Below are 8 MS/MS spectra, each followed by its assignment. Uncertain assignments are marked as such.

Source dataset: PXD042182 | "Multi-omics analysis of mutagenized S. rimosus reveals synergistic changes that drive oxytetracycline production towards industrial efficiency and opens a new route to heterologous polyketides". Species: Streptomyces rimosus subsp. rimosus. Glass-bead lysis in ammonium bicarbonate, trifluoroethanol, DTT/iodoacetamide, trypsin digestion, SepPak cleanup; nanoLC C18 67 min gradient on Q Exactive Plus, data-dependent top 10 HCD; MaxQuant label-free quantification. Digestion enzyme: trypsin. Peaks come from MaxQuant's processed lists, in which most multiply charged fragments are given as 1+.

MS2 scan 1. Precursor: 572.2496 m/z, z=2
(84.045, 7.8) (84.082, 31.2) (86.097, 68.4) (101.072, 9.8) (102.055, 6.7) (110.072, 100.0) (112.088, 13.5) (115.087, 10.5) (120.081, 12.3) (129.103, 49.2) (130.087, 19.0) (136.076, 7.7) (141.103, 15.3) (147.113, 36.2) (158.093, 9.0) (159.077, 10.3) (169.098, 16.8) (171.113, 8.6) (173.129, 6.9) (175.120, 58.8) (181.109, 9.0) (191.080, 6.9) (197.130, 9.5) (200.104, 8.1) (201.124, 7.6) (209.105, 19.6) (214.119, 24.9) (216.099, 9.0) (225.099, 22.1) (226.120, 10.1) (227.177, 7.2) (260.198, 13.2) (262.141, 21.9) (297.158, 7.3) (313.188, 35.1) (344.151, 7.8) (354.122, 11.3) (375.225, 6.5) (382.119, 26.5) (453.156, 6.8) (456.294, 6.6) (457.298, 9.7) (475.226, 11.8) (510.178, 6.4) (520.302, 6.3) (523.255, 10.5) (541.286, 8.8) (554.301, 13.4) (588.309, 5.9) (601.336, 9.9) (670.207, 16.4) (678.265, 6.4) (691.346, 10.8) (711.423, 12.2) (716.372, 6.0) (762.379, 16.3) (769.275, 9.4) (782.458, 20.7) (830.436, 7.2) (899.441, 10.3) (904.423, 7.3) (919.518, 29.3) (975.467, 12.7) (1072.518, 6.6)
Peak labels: y1 +K at 147.113, y2 +D at 262.141, y3 +L at 375.225, y6 +GC[+57.0215]V at 691.346, y7 +A at 762.379, y8 +H at 899.441, b3 +C[+39.9949]TH at 382.119, b4 +A at 453.156, b5 +G at 510.178, b6 +C[+57.0215] at 670.207, b7 +V at 769.275, y1-H2O at 129.103, y1-NH3 at 130.087, a3 at 354.122, Imm-K-NH3 at 84.082, Imm-L/I at 86.097, Imm-H at 110.072
Best hit: C[+39.9949]THAGC[+57.0215]VLDK
How sure: 75%
Observed mass: 1142.485 Da

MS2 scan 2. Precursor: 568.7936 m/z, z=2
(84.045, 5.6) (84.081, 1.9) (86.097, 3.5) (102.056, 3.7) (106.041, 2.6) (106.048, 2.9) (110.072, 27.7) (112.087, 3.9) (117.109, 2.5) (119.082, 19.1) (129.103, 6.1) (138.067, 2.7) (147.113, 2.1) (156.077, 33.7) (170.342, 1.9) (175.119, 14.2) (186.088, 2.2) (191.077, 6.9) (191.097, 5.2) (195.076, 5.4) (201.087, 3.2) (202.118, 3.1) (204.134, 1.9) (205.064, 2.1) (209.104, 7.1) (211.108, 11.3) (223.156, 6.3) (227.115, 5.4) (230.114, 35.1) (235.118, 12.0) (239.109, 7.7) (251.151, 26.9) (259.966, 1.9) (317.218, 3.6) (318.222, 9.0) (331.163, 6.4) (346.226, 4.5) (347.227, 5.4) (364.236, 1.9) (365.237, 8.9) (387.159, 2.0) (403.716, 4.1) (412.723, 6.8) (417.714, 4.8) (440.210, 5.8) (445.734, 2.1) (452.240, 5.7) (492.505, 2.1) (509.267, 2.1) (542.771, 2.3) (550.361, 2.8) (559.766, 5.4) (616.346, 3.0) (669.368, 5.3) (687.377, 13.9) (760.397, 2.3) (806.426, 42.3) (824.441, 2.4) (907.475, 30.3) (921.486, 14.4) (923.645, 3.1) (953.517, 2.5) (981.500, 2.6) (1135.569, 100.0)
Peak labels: y1 +H at 156.077, y2 +A at 227.115, y7 at 806.426, y7 2+ at 403.716, y8 +T at 907.475, b2 +TQ at 230.114, b3 +T at 331.163, b9 at 981.500, y1-H2O at 138.067, y2-H2O at 209.104, y8-NH3 2+ at 445.734, y9-H2O 2+ at 509.267, a2 at 202.118, a9 at 953.517, Imm-Q-NH3 at 84.045, Imm-H at 110.072, Imm-R-NH3 at 112.087
Best hit: TQTPTRPQAH
How sure: 35%
Observed mass: 1135.573 Da

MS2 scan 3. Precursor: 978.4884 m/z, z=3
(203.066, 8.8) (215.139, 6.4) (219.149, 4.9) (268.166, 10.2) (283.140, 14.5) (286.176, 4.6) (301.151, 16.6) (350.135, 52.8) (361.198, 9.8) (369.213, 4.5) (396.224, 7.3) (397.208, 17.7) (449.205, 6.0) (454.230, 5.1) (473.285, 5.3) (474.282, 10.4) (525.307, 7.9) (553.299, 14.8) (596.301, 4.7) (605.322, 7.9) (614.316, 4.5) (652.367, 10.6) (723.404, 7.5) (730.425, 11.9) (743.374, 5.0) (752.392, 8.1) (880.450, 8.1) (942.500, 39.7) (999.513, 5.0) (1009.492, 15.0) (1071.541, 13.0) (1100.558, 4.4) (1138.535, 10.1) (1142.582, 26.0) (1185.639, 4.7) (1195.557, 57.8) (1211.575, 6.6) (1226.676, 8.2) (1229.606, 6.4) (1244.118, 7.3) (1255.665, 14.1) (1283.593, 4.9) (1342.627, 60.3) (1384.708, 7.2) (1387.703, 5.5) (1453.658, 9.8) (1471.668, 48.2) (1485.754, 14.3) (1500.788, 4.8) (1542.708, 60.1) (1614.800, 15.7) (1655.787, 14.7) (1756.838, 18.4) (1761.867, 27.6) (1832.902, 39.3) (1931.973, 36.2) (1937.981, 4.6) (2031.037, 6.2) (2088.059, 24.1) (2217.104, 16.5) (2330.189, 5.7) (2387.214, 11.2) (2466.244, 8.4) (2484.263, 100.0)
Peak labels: y5 at 473.285, y7 +KE at 730.425, y9 +PD at 942.500, y10 +E at 1071.541, y11 +A at 1142.582, y12 +I at 1255.665, y13 +E at 1384.708, y14 +T at 1485.754, y14 2+ at 743.374, y15 +E at 1614.800, y16 +F at 1761.867, y17 +A at 1832.902, y18 +V at 1931.973, y19 +V at 2031.037, y20 +G at 2088.059, y21 +E at 2217.104, y22 +L at 2330.189, y23 +G at 2387.214, y24 +P at 2484.263, b2 +SD at 203.066, b3 +F at 350.135, b4 +V at 449.205, b11 at 1100.558, y24-H2O at 2466.244, internal PGL at 268.166, internal PGLE at 397.208, internal PGLEG at 454.230, internal PGLEGV at 553.299
Best hit: SDFVPGLEGVVAFETEIAEPDKEGGALR with an M+1 precursor
How sure: 99%
Modified residues: none | Molecular formula: C130H202N32O45 | Observed mass: 2932.443 Da (M+1 peak)

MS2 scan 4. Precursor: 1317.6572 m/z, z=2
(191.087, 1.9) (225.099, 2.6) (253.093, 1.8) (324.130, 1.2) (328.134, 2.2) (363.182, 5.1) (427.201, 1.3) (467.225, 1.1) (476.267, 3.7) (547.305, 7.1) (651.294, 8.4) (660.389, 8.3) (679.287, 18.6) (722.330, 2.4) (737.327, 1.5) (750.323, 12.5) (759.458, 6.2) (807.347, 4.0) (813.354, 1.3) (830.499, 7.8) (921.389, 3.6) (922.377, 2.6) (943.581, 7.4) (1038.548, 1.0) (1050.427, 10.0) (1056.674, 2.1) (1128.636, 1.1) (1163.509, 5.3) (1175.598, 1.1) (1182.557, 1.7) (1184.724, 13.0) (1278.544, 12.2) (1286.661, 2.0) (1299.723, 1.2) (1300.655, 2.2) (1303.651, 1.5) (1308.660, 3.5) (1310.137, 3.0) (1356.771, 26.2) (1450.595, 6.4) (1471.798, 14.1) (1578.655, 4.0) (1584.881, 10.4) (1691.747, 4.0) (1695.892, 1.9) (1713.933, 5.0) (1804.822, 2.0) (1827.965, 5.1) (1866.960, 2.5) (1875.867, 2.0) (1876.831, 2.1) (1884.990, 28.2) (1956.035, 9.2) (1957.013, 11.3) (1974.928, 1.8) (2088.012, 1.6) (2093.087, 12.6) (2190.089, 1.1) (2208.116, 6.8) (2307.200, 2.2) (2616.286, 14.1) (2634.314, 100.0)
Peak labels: y3 +GMR at 363.182, y4 +L at 476.267, y5 +A at 547.305, y6 +L at 660.389, y7 +V at 759.458, y8 +A at 830.499, y9 +L at 943.581, y11 +QI at 1184.724, y13 +GD at 1356.771, y14 +D at 1471.798, y15 +I at 1584.881, y16 +E at 1713.933, y17 +N at 1827.965, y18 +G at 1884.990, y19 +A at 1956.035, y20 +H at 2093.087, y21 +D at 2208.116, y22 +V at 2307.200, b3 +C[+39.9949]LA at 328.134, b4 +V at 427.201, b6 +DH at 679.287, b7 +A at 750.323, b8 +G at 807.347, b9 +N at 921.389, b10 +E at 1050.427, b11 +I at 1163.509, b12 +D at 1278.544, b14 +GD at 1450.595, b15 +Q at 1578.655, b16 +I at 1691.747, b17 +L at 1804.822, b18 +A at 1875.867, b19 +V at 1974.928, b20 +L at 2088.012, y21-H2O at 2190.089, a6 at 651.294, a7 at 722.330, parent-H2O 2+ at 1308.660, parent at 2634.314, internal DH-CO at 225.099, internal DH at 253.093, internal DHA at 324.130
Best hit: C[+39.9949]LAVDHAGNEIDGDQILAVLALGMR
How sure: 70%
Observed mass: 2633.300 Da

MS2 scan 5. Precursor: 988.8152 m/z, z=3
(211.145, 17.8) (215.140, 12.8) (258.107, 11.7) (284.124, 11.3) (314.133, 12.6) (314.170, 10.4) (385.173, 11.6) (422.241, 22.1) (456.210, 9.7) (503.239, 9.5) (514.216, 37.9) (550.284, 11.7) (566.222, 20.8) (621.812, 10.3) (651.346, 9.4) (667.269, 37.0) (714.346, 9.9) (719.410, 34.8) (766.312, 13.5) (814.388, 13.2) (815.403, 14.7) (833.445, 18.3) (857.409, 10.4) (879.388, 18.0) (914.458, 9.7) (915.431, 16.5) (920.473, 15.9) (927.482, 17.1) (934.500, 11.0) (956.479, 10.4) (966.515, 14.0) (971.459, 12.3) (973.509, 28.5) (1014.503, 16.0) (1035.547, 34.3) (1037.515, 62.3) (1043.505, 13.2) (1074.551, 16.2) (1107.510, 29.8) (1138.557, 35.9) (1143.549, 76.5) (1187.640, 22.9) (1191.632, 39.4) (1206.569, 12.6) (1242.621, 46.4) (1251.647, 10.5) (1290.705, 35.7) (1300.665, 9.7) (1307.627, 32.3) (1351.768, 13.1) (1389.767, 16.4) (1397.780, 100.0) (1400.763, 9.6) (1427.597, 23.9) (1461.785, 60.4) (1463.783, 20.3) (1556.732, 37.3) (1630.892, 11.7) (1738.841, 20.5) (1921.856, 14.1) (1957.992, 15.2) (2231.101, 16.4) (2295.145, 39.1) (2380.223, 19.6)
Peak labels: y6 at 766.312, y7 +L at 879.388, y9 +EV at 1107.510, y10 +V at 1206.569, y11 +T at 1307.627, y20 2+ at 1138.557, b4 at 503.239, b8 at 915.431, b9 +V at 1014.503, b10 +E at 1143.549, b11 +V at 1242.621, b11 2+ at 621.812, b13 2+ +GQ at 714.346, b14 +E at 1556.732, y8-CH4SO at 914.458, y9-CH4SO at 1043.505, b16-H2O at 1738.841, b21-NH3 at 2295.145
Best hit: HIDHPSEVVEVGQEVTVEVLDVDM[+15.9949]DR with an M+2 precursor
How sure: 99%
Modified residues: oxidation on M24 | Molecular formula: C125H200N34O47S | Observed mass: 2963.424 Da (M+2 peak)

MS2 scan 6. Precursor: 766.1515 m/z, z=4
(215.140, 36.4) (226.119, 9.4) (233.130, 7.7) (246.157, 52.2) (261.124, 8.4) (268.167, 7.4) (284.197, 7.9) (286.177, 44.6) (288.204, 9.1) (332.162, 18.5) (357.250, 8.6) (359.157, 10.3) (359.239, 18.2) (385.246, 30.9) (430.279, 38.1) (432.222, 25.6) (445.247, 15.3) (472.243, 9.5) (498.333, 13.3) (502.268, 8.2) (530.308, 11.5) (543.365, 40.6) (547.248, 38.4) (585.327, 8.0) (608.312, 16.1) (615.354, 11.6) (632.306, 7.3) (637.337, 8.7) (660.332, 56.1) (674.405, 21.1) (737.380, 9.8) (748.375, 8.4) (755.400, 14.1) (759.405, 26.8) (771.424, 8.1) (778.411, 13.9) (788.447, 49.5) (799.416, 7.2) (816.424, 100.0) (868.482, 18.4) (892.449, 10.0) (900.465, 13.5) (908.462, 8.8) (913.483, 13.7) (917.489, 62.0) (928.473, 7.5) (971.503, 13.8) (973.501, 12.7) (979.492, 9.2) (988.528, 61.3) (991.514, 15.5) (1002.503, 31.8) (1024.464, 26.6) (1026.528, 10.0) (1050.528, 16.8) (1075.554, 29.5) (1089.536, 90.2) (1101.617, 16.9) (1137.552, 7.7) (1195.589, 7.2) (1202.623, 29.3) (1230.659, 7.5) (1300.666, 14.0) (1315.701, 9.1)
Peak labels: y2 +AR at 246.157, y4 +AD at 432.222, y5 +D at 547.248, y6 +L at 660.332, y7 +V at 759.405, y8 +G at 816.424, y9 +W at 1002.503, y10 +S at 1089.536, y11 +I at 1202.623, y12 +L at 1315.701, b2 +TL at 215.140, b3 +A at 286.177, b4 +V at 385.246, b5 +I at 498.333, b9 at 991.514, b3-H2O at 268.167, b9-H2O at 973.501, a4 at 357.250, internal LAV at 284.197, internal TEQ at 359.157, internal LTEQ at 472.243
Best hit: TLAVIYDQSPSVLTEQLISWGVLDADAR with an M+1 precursor
How sure: 90%
Not ruled out: TLAVIYDQSPSVLTEQ[+0.9840]LISWGVLDADAR (confidence 5%)
The extra dalton could be deamidation or an isotope peak.
Modified residues: none | Molecular formula: C137H218N34O45 | Observed mass: 3060.577 Da (M+1 peak)

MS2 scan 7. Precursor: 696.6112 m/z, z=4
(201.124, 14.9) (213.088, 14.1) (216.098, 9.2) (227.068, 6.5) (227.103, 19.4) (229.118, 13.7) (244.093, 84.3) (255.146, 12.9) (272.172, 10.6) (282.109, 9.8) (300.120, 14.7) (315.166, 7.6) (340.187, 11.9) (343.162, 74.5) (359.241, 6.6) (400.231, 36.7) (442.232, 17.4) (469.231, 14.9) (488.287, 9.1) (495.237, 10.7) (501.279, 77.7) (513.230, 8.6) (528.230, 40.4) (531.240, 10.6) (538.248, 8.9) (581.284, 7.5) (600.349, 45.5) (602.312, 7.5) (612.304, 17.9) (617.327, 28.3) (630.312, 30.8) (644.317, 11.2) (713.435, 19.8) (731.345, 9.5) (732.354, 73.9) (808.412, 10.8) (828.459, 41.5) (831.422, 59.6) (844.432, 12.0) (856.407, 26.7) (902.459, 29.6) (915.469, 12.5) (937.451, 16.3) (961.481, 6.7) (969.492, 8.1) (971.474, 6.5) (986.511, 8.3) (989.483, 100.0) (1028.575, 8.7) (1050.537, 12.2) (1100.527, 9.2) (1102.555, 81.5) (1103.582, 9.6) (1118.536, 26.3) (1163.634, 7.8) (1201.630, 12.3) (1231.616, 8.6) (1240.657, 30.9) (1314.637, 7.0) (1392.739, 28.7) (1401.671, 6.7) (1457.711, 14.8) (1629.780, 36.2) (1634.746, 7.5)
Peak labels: y2 +PR at 272.172, y4 +GA at 400.231, y5 +T at 501.279, y6 +V at 600.349, y7 +L at 713.435, y8 +D at 828.459, y10 +SL at 1028.575, y12 +PD at 1240.657, b2 +DQ at 244.093, b3 +V at 343.162, b4 +V at 442.232, y2-NH3 at 255.146, b2-NH3 at 227.068, b19-H2O 2+ at 969.492, a2 at 216.098, a3 at 315.166, internal PDS-H2O at 282.109, internal PDS at 300.120, internal EIP at 340.187, internal PDSLD at 528.230
Best hit: DQVVPPTVHVDGGEIPDSLDLVTGAPR
How sure: 90%
Modified residues: none | Molecular formula: C121H195N33O42 | Error: +0.7 ppm | Observed mass: 2782.416 Da

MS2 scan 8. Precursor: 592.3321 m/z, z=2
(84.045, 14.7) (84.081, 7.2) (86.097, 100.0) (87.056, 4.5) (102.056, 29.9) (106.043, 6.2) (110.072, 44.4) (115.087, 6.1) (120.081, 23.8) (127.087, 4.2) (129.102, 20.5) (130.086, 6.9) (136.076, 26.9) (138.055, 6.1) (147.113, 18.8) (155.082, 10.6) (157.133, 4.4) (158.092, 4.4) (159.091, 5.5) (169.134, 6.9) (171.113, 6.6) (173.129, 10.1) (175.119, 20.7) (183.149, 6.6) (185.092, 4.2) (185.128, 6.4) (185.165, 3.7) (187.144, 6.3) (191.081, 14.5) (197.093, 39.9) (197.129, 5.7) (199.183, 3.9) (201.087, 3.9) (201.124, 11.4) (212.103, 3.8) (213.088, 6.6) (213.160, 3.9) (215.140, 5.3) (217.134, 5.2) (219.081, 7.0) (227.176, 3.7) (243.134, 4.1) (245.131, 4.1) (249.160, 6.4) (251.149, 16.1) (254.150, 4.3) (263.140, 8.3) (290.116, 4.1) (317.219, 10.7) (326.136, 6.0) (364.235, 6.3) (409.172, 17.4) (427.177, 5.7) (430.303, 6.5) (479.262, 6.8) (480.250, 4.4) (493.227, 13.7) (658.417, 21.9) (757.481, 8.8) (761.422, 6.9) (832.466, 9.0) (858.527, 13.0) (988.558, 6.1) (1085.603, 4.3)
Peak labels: y1 +K at 147.113, y3 +GI at 317.219, y4 +I at 430.303, y6 +DI at 658.417, y7 +V at 757.481, y8 +T at 858.527, b2 +VN[-17.0265] at 197.093, b3 +E at 326.136, b4 +T at 427.177, y1-H2O at 129.102, y1-NH3 at 130.086, b4-H2O at 409.172, Imm-E-H2O at 84.045, Imm-K-NH3 at 84.081, Imm-L/I at 86.097, Imm-E at 102.056
Best hit: VN[-17.0265]ETVDIIGIK
How sure: 75%
Observed mass: 1182.650 Da